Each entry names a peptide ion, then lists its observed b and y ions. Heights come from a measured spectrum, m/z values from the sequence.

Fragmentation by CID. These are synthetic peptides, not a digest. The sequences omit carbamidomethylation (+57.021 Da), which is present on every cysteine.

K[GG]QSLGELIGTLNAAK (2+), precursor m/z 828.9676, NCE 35
674.38|100(y(7))  1086.62|81(y(11))  1286.73|71(y(13))  983.55|69(b(8))  787.47|50(y(8))
900.55|36(y(9))  627.86|33(b(11)^2+)  371.20|31(b(2))  571.32|29(b(4))  1199.70|26(y(12))
870.47|25(b(7))  757.38|24(b(6))  1029.59|16(y(10))  516.31|13(y(5))  458.24|12(b(3))
617.36|12(y(6))  643.87|12(y(13)^2+)  755.91|11(b(14)^2+)  707.90|10(y(14)^2+)  1040.57|10(b(9))
628.34|9(b(5))  1254.71|9(b(11))  403.23|8(y(4))  720.40|8(b(13)^2+)  1141.62|8(b(10))
1510.82|8(b(14))  1439.79|7(b(13))  520.79|6(b(9)^2+)  543.81|6(y(11)^2+)  684.88|6(b(12)^2+)
1368.75|6(b(12))  289.19|4(y(3))  600.35|4(y(12)^2+)  337.70|3(y(7)^2+)  515.30|3(y(10)^2+)
1414.79|3(y(14))  394.24|2(y(8)^2+)  435.74|2(b(7)^2+)  450.78|2(y(9)^2+)  492.28|2(b(8)^2+)

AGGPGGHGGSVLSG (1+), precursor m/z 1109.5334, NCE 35
947.47|100(b(12))  1034.50|57(b(13))  834.39|56(b(11))  981.47|46(y(12))  924.45|30(y(11))
534.24|18(b(7))  735.32|15(b(10))  591.26|10(b(8))  713.36|10(y(8))  648.28|9(b(9))
770.38|6(y(9))  1038.50|5(y(13))  827.40|4(y(10))  576.30|2(y(7))

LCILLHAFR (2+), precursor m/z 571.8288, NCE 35
530.28|100(y(4))  756.45|95(y(6))  869.54|91(y(7))  643.37|81(y(5))  515.29|52(y(8)^2+)
387.21|44(b(3))  274.12|42(b(2))  393.22|33(y(3))  435.27|27(y(7)^2+)  500.29|26(b(4))
750.43|19(b(6))  322.19|16(y(2))  821.47|15(b(7))  613.37|12(b(5))  968.54|10(b(8))
175.12|4(y(1))  1029.57|4(y(8))  378.73|3(y(6)^2+)  265.65|2(y(4)^2+)

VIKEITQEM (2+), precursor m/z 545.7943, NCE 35
583.38|100(b(5))  508.21|89(y(4))  878.43|86(y(7))  812.49|49(b(7))  941.53|44(b(8))
471.27|35(b(8)^2+)  750.33|32(y(6))  213.16|25(b(2))  684.43|25(b(6))  279.10|21(y(2))
407.16|19(y(3))  470.30|10(b(4))  341.25|9(b(3))  621.29|6(y(5))  496.26|4(y(8)^2+)
439.72|3(y(7)^2+)  991.51|3(y(8))  342.72|2(b(6)^2+)

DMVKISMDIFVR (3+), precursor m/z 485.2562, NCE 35
604.35|100(y(10)^2+)  421.26|45(y(3))  554.81|23(y(9)^2+)  247.07|18(b(2))  460.71|14(b(8)^2+)
920.42|14(b(8))  274.19|9(y(2))  517.26|9(b(9)^2+)  534.34|9(y(4))  649.37|9(y(5))
674.35|9(b(6))  267.67|5(y(4)^2+)  346.14|5(b(3))  590.79|5(b(10)^2+)

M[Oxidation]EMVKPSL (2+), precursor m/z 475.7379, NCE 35
444.28|100(y(4))  674.39|46(y(6))  543.35|36(y(5))  408.13|30(b(3))  277.09|24(b(2))
316.19|17(y(3))  507.19|17(b(4))  732.34|11(b(6))  410.19|10(b(7)^2+)  819.37|6(b(7))
219.13|4(y(2))  803.43|4(y(7))  635.29|3(b(5))  337.70|1(y(6)^2+)

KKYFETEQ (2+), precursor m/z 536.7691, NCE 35
926.46|100(b(7))  696.37|43(b(5))  472.72|32(y(7)^2+)  506.21|31(y(4))  463.73|25(b(7)^2+)
797.42|24(b(6))  816.34|23(y(6))  944.44|21(y(7))  420.26|20(b(3))  567.33|19(b(4))
377.17|17(y(3))  653.28|15(y(5))  257.20|12(b(2))  276.12|11(y(2))  399.21|5(b(6)^2+)
284.17|2(b(4)^2+)  348.69|2(b(5)^2+)

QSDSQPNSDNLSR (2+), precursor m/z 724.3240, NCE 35
902.43|100(y(8))  546.22|11(b(5))  489.28|6(y(4))  691.34|6(y(6))  604.30|4(y(5))
1117.52|4(y(10))  262.15|3(y(2))  418.16|3(b(4))  805.38|3(y(7))  1030.49|3(y(9))
1232.55|3(y(11))  331.12|2(b(3))  451.72|2(y(8)^2+)  959.37|2(b(9))  375.24|1(y(3))
515.75|1(y(9)^2+)

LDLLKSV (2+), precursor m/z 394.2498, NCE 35
559.38|100(y(5))  674.41|99(y(6))  583.38|50(b(5))  205.12|46(y(2))  229.12|42(b(2))
670.41|39(b(6))  335.71|9(b(6)^2+)  118.09|8(y(1))  337.71|1(y(6)^2+)

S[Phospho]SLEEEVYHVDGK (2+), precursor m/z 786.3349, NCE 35
718.35|100(y(6))  702.84|72(y(12)^2+)  555.29|65(y(5))  1075.51|64(y(9))  1204.55|64(y(10))
1368.54|51(b(11))  946.46|48(y(8))  817.42|45(y(7))  659.32|39(y(11)^2+)  418.23|30(y(4))
1253.51|30(b(10))  319.16|29(y(3))  602.78|27(y(10)^2+)  1154.44|15(b(9))  368.12|13(b(3))
538.26|7(y(9)^2+)  497.16|6(b(4))  626.21|5(b(5))  713.28|5(b(12)^2+)  755.25|5(b(6))
854.32|5(b(7))  1017.38|3(b(8))  255.04|2(b(2))  1425.56|2(b(12))  473.74|1(y(8)^2+)
627.26|1(b(10)^2+)

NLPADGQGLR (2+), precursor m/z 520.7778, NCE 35
407.21|100(y(8)^2+)  813.42|76(y(8))  228.13|17(b(2))  511.25|9(b(5))  530.30|2(y(5))
345.22|1(y(3))  463.76|1(y(9)^2+)  645.33|1(y(6))  716.37|1(y(7))